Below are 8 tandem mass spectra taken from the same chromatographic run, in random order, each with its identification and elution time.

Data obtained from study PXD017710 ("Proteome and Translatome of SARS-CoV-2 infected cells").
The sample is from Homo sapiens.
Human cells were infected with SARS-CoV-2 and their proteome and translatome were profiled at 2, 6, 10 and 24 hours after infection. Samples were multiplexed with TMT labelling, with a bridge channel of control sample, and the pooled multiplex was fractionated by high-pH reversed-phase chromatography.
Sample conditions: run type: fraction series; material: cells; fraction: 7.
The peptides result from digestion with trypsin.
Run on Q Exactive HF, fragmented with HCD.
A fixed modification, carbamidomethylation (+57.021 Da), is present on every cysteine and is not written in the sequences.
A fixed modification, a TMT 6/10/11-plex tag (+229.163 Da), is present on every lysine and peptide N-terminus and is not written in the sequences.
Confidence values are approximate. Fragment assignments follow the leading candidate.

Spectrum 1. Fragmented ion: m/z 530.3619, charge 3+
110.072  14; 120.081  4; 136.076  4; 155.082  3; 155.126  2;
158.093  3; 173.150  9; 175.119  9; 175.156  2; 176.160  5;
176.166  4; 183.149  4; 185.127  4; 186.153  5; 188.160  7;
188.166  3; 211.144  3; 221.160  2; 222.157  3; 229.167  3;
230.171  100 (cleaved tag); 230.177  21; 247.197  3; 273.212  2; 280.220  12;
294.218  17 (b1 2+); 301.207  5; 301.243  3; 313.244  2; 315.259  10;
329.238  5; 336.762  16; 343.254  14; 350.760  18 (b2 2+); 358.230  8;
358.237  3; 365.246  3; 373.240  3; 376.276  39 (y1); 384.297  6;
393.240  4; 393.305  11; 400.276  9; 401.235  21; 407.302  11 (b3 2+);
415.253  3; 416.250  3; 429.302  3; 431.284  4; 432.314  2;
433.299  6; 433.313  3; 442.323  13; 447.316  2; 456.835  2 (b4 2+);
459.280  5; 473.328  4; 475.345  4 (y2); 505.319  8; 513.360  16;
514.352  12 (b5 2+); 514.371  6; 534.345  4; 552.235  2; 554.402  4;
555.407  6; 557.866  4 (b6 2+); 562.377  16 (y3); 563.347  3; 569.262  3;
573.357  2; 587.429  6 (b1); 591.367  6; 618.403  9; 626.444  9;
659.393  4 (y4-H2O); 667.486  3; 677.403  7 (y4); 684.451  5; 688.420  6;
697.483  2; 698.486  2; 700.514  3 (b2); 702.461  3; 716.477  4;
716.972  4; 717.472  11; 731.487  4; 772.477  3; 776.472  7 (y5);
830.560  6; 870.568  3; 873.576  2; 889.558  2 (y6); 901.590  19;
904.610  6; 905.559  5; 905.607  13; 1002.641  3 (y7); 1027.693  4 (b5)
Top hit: KLIVDSVK - fairly confident, 90%
Recorded at 60.8 min

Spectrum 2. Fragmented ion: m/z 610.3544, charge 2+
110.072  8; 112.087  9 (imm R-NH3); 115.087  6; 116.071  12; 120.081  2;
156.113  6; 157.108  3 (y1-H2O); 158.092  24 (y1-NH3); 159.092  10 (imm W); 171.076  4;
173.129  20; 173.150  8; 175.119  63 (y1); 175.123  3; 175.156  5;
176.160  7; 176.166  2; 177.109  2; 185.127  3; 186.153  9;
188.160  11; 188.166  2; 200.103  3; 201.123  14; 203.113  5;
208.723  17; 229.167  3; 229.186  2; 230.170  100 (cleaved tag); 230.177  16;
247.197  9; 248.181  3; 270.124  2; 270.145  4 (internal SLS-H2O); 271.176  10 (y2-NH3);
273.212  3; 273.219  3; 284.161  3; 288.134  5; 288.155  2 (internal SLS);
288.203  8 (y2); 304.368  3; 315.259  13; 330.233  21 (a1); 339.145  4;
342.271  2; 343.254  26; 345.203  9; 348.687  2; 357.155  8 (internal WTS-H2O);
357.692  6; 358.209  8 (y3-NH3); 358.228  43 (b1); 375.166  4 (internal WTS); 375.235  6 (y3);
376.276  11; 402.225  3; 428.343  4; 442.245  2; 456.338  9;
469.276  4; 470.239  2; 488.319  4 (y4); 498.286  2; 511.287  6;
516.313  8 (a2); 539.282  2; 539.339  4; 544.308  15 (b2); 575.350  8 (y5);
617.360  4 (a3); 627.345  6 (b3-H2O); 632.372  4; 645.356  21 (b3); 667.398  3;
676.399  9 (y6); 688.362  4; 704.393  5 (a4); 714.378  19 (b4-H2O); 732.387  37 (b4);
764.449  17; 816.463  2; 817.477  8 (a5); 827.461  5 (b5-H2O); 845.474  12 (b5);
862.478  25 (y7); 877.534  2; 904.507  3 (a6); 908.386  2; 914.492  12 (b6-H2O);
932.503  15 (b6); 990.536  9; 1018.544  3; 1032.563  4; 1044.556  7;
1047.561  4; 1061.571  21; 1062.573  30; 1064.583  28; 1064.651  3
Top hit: QWTSLSLR - confident, 99%
Recorded at 70.3 min

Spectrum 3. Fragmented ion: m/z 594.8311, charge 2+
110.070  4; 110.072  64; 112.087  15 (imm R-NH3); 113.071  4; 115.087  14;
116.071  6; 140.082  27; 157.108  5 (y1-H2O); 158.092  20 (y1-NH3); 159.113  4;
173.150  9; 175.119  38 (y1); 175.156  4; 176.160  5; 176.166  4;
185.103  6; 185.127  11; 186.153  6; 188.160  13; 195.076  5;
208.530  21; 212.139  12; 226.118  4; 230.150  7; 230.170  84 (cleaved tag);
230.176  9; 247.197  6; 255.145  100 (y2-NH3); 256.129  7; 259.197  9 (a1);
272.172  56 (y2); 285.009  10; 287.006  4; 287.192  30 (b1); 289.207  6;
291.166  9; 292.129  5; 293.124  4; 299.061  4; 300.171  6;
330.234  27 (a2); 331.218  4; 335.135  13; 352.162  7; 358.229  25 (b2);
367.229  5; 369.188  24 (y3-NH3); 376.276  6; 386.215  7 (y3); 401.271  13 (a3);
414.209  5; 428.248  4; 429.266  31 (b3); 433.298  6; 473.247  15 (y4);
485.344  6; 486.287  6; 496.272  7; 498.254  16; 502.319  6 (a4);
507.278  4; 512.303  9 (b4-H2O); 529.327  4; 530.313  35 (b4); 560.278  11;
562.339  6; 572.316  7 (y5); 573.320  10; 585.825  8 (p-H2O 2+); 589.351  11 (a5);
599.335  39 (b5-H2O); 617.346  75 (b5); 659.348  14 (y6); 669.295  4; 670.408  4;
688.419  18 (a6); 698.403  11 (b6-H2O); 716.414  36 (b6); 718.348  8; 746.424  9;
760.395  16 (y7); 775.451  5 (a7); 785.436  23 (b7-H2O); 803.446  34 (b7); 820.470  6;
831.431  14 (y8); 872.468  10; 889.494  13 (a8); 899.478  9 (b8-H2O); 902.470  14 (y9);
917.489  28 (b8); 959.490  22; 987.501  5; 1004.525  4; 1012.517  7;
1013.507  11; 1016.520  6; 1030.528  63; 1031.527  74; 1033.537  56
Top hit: GAATSVSNPR - confident, 99%
Recorded at 11.8 min

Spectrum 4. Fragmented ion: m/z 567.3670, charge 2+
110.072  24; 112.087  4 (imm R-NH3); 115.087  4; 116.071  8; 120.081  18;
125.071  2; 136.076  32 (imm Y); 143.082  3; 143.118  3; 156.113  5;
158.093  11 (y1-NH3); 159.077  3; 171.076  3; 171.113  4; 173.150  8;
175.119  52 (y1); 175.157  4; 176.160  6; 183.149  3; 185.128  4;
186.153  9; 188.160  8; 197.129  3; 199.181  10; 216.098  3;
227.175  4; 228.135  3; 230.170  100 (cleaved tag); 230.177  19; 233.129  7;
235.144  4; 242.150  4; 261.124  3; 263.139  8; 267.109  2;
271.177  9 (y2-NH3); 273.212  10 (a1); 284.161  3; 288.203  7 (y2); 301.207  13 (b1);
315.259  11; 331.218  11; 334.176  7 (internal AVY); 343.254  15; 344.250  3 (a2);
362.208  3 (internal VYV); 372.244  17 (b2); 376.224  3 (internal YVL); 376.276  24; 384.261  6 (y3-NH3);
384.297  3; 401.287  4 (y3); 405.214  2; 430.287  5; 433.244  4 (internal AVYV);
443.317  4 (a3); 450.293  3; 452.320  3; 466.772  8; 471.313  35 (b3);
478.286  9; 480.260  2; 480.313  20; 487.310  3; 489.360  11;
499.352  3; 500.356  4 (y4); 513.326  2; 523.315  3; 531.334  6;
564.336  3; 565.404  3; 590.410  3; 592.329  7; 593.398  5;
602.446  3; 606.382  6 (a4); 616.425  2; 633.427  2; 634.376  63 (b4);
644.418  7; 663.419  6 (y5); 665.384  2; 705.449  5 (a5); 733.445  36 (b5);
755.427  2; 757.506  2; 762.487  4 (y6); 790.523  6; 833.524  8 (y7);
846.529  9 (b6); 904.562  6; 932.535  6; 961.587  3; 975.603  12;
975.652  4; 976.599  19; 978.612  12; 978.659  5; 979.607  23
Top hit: AAVYVLIR - confident, 99%
Recorded at 79.4 min

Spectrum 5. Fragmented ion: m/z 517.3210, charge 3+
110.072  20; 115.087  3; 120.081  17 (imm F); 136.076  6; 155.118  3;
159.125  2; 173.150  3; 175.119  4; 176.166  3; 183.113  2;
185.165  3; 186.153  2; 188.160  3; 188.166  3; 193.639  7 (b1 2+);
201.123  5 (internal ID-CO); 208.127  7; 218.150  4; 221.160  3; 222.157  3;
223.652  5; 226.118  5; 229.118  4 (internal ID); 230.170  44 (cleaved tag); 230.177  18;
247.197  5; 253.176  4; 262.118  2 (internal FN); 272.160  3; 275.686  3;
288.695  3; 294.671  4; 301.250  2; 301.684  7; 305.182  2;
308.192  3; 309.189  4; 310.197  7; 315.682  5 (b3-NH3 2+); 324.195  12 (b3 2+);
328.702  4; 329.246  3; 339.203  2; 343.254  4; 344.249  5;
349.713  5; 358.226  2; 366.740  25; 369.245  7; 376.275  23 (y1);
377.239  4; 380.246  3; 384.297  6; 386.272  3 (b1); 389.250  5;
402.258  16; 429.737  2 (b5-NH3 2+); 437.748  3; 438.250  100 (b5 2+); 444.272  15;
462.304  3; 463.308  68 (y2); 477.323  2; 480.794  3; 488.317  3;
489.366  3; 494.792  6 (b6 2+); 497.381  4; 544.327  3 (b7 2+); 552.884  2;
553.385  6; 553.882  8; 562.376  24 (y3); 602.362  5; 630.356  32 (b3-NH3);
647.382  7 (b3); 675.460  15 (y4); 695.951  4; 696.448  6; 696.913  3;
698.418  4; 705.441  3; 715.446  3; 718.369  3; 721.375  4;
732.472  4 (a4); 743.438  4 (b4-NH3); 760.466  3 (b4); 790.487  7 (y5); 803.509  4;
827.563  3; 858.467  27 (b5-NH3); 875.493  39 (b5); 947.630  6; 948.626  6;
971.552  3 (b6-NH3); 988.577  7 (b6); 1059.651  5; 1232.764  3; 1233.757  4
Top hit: RFNIDLVSK - confident, 99%
Recorded at 74.9 min

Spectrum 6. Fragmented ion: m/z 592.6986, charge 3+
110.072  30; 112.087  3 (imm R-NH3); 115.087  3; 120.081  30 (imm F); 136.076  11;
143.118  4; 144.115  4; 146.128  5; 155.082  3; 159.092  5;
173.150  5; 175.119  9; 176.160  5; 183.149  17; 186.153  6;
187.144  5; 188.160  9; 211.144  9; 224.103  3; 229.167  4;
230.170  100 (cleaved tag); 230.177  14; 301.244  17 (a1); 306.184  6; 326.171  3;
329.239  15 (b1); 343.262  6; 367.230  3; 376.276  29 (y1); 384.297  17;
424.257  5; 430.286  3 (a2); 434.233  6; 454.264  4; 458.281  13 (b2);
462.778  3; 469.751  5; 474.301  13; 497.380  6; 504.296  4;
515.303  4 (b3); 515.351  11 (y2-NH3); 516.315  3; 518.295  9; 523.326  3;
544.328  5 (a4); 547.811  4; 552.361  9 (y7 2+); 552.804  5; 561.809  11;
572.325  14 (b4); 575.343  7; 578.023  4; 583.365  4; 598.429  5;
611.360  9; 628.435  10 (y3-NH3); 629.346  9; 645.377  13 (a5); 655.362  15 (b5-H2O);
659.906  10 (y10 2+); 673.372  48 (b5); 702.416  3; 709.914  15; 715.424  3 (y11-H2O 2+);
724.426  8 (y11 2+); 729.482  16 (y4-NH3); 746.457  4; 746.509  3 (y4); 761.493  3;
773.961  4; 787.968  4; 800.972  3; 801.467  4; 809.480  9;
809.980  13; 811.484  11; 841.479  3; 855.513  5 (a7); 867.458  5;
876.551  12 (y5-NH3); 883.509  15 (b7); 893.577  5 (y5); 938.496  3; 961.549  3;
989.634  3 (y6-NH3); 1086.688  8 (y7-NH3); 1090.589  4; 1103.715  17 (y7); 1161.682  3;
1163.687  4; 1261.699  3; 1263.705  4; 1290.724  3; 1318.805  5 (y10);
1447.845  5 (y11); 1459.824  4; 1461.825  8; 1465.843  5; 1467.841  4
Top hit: VEGGTPLFTLRK - confident, 99%
Recorded at 80.6 min

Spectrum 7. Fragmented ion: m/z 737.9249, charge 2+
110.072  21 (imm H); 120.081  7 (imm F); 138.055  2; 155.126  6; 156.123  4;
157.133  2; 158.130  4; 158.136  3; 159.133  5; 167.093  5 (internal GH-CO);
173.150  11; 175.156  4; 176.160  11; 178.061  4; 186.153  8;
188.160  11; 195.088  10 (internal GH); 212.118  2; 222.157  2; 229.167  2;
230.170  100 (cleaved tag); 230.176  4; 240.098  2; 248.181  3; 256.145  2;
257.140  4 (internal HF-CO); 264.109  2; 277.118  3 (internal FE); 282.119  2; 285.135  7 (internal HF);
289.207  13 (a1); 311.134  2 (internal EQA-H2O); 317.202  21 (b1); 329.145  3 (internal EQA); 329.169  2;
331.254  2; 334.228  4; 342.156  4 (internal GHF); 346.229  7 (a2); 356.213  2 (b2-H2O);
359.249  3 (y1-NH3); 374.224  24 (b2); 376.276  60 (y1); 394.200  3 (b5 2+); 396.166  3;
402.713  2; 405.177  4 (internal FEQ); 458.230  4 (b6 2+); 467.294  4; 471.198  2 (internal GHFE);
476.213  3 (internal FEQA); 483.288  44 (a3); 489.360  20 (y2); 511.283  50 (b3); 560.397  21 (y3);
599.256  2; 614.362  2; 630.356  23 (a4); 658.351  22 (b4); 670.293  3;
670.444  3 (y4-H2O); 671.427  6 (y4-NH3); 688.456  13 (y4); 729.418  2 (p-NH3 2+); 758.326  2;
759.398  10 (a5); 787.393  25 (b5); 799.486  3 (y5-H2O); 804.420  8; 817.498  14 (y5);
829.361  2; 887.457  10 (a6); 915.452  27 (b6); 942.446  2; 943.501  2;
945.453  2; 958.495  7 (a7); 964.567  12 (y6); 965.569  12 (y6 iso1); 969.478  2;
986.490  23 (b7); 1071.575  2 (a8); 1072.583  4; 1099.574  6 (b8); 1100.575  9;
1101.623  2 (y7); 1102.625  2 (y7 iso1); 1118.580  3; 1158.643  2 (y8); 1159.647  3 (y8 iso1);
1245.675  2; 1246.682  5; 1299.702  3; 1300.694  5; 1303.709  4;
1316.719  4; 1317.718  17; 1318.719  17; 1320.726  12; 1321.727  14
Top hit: SGHFEQAIK - confident, 99%
Recorded at 30.1 min

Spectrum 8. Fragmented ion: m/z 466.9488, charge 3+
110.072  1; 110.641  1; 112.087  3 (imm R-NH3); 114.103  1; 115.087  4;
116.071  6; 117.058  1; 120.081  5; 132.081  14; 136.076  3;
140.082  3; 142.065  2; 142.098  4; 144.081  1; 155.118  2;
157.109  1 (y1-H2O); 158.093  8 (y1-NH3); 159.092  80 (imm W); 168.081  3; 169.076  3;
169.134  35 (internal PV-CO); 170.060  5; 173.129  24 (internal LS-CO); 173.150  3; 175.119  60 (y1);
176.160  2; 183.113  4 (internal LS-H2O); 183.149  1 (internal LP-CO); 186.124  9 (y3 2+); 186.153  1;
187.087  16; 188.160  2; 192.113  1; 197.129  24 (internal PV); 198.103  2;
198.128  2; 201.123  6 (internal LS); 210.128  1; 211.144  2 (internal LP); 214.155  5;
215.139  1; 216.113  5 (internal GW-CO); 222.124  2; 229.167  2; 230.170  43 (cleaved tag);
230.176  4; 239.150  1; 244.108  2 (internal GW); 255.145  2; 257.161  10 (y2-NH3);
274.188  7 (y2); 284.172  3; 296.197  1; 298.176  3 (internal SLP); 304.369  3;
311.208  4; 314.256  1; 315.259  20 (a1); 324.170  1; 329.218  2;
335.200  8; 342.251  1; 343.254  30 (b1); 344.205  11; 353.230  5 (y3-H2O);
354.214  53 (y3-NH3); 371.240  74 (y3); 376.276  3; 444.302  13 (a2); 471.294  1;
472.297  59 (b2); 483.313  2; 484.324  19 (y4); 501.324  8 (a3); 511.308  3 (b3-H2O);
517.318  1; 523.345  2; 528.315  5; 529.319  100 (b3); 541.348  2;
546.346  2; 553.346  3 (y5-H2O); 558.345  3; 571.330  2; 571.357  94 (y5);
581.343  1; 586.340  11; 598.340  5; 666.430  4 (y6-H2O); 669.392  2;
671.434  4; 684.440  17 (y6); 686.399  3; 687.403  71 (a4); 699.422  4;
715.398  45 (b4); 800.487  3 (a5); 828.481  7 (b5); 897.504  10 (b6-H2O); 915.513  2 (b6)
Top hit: LEGWLSLPVR - confident, 99%
Recorded at 122.5 min